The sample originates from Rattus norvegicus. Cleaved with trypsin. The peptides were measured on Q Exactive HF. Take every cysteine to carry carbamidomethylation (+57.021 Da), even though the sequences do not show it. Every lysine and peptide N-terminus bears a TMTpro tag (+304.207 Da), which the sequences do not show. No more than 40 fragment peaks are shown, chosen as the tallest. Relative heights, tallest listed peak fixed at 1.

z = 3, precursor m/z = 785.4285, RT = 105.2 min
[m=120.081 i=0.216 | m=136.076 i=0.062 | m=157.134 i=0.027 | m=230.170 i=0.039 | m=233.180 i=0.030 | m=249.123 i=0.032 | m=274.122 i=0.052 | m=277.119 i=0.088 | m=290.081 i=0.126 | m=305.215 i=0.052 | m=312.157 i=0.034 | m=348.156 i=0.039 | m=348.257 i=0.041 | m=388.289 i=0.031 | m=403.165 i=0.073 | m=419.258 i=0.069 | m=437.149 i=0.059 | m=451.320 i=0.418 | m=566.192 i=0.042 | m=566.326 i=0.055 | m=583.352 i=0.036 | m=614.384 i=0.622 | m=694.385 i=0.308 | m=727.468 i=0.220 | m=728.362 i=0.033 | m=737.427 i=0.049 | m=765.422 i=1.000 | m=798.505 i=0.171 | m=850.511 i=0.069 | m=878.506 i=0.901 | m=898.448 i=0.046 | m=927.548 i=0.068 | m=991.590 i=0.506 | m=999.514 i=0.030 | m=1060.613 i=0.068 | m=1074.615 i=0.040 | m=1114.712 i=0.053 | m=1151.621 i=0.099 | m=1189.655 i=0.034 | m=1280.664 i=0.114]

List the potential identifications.
#1 NFQAILCEFEALYK (99%)

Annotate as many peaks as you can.
120.081 imm. F | 136.076 imm. Y | 249.123 internal EF-CO | 274.122 internal LC | 277.119 internal EF | 290.081 internal CE | 305.215 cleaved tag | 348.156 internal FEA | 403.165 internal LCE | 419.258 b1 | 437.149 internal CEF | 451.320 y1 | 566.192 internal CEFE | 566.326 b2 | 614.384 y2 | 694.385 b3 | 727.468 y3 | 737.427 a4 | 765.422 b4 | 798.505 y4 | 850.511 a5 | 878.506 b5 | 927.548 y5 | 991.590 b6 | 1074.615 y6 | 1151.621 b7 | 1280.664 b8

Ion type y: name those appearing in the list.
y1, y2, y3, y4, y5 and y6.

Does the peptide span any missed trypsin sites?
None were missed.

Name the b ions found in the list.
b1, b2, b3, b4, b5, b6, b7 and b8.

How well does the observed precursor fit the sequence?
0.0 ppm, based on a calculated m/z of 785.4285.